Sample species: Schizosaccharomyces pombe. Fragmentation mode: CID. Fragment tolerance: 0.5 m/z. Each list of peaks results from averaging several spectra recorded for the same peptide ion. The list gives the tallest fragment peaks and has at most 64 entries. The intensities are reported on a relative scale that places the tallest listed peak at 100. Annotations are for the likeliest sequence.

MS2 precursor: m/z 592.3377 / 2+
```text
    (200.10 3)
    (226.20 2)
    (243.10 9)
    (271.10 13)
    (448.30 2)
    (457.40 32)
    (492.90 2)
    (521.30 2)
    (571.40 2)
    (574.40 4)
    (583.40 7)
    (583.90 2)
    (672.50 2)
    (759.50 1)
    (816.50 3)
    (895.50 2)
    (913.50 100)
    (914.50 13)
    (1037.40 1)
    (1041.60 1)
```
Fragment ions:
y5 571.40
y7 759.50
y8 816.50
y9 913.50
y9^2+ 457.40
y11 1041.60
y11^2+ 521.30
b3 200.10
b4 271.10
y9-H2O 895.50
a4 or y2-NH3 243.10
precursor-H2O^2+ 583.40
y9 iso1 914.50
Putative peptide: AAGAPGSTPTLLK
Assignment confidence: 99%
Also possible: none close
Bond coverage: 6 of 12; From protein: Protein transport protein sec61 subunit beta (sbh1, O43002); Location: 47-59; Taxon: Schizosaccharomyces pombe